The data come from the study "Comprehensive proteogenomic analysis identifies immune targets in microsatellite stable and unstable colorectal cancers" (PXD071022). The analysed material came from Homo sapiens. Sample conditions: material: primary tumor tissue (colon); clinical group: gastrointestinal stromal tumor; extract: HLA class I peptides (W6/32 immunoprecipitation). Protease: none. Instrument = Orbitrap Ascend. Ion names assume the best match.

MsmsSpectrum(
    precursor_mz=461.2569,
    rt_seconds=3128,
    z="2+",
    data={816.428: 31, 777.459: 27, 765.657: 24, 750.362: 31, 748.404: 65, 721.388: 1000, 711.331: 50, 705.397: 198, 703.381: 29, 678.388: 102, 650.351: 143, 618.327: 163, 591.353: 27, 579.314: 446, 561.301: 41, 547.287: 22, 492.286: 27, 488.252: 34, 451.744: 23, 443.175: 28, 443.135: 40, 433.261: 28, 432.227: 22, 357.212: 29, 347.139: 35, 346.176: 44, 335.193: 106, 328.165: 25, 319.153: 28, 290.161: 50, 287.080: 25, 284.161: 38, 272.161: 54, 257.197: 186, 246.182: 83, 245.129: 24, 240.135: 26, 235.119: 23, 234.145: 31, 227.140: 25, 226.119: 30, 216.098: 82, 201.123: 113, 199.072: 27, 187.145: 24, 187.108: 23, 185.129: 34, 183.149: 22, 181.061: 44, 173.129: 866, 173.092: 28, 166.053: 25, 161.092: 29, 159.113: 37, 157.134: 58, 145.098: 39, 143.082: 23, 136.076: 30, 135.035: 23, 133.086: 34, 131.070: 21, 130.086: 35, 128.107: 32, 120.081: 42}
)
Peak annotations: 721.388 (y7), 173.129 (a2), 579.314 (y5), 650.351 (y6), 201.123 (b2), 335.193 (y3), 157.134 (int IA-CO), 272.161 (b3), 290.161 (y5++), 346.176 (int PFT), 120.081 (immonium F), 561.301 (y5-H2O), 130.086 (y1-NH3), 185.129 (int IA), 234.145 (y2), 703.381 (y7-H2O), 240.135 (int AAP), 328.165 (int PFT-H2O), 245.129 (int PF), 143.082 (int AA)
Suggested sequence: SIAAPFTSK - almost certain
Mods: none
Molecular formula: C42H68N10O13
Precursor mass error: +2.7 ppm
Backbone bonds with an ion: 5 of 8
Source protein: Endoplasmic reticulum transmembrane helix translocase (ATP13A1, Q9HD20)
Position in protein: 955-963
Organism: Homo sapiens
Order not shown by the fragments: S1-I2, P5-F6, S8-K9
Further peaks fit a co-eluting peptide: GSVSVTMIK (2+, m/z 461.26): 492.286 (y4), 591.353 (y5), 678.388 (y6), 777.459 (y7)